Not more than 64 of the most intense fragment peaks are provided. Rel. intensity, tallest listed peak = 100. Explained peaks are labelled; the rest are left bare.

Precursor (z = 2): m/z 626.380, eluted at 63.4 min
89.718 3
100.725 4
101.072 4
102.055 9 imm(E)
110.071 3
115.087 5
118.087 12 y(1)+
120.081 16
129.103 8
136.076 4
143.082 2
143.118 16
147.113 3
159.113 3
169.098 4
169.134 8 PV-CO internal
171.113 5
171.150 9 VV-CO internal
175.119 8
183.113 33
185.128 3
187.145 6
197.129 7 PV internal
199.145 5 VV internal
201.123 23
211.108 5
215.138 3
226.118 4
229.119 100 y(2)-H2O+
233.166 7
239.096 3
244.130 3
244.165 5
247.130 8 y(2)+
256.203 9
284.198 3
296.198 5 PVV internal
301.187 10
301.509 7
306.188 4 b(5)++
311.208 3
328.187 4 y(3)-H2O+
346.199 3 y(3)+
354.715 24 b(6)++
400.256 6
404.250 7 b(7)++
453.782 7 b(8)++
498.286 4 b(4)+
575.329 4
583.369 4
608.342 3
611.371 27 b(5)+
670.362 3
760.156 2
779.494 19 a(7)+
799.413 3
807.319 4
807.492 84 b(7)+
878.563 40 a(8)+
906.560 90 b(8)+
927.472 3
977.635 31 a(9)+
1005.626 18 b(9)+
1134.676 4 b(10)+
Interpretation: RPMILPVVVEV, probability 99%
Elemental formula: C58H102N14O14S; Matched intensity: 68%; Backbone bonds with an ion: 7 of 10; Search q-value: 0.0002; Protein: Ribonuclease J (rnj, A0ABY6IG02); Position in protein: 551-561; Species: Streptomyces peucetius; Neutral mass: 1250.745 Da; Residues the ladder does not order: R1-I4

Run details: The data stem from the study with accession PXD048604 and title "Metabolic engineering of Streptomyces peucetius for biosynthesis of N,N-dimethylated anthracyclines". Sample species: Streptomyces peucetius subsp. caesius. Digestion protease: trypsin. Note that the data were acquired on Q Exactive HF with HCD fragmentation.